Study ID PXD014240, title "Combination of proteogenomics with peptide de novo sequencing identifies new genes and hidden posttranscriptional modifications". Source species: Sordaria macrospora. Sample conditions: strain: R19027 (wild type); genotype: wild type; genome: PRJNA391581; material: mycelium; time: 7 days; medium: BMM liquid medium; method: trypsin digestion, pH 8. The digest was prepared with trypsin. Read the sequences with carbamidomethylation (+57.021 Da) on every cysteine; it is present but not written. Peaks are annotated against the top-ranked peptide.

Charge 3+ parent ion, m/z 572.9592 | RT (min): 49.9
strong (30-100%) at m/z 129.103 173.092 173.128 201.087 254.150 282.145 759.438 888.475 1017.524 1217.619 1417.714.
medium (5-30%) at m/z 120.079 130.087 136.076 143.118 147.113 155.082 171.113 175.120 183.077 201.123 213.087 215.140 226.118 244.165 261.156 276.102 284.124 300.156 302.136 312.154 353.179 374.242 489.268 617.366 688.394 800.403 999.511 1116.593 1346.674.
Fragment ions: y_1-H2O 129.10, y_1-NH3 130.09, internal-AV-CO 143.12, y_1 147.11, internal-AV 171.11, a_2 173.09, internal-TV-CO 173.13, b_2-H2O 183.08, b_2 201.09, internal-TV 201.12, y_2 261.16, b_3-H2O 282.15, internal-AET-H2O 284.12, b_3 300.16, internal-AET 302.14, b_4-H2O 353.18, y_3 374.24, y_4 489.27, y_5 617.37, y_6 688.39, y_7 759.44, y_8 888.48, y_9-H2O 999.51, y_9 1017.52, y_10 1116.59, y_12 1346.67, y_13 1417.71
Possible sequences:
1. EAVAETVEEAAKDLNK (99%)
PTMs: none | Elemental formula: C72H121N19O29 | Calculated mass: 1715.8578 Da | Precursor mass error: -1.2 ppm | Matched intensity: 78% | Cleavages seen: 13 of 15 | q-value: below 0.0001